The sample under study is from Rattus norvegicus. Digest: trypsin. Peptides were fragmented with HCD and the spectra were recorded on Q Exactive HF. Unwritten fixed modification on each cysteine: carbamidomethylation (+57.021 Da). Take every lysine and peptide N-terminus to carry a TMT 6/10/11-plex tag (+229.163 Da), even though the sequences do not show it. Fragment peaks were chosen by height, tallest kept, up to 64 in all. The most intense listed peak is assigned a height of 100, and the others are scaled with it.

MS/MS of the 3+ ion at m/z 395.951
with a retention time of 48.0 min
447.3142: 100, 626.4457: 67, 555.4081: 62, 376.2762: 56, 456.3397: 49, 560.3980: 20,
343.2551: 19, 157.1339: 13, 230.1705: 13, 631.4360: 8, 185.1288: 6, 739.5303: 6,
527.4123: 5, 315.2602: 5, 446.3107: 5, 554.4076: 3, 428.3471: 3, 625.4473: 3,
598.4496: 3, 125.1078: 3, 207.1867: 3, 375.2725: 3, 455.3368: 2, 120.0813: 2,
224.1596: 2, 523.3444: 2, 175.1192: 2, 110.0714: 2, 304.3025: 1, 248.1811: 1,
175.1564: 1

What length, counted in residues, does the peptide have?
Length: 7 residues.

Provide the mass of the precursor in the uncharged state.
(m/z − 1.00728) × 3 = 1184.831 Da.

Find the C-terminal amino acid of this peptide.
Lysine (K)

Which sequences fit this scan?
LLVALAK (0.99)

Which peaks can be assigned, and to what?
376.2762 y1, 447.3142 y2, 224.1596 y2²⁺, 560.3980 y3, 631.4360 y4, 343.2551 b1, 456.3397 b2, 555.4081 b3, 626.4457 b4, 739.5303 b5, 315.2602 a1, 428.3471 a2, 527.4123 a3, 598.4496 a4, 157.1339 int. AL-CO, 185.1288 int. AL, 230.1705 whole tag

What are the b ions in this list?
b1, b2, b3, b4 and b5.

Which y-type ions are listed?
y1, y2, y3 and y4.

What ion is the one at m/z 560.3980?
The peak at m/z 560.3980 comes from y3, that is, the last 3 residues (LAK), charge 1+.

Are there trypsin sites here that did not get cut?
It has none.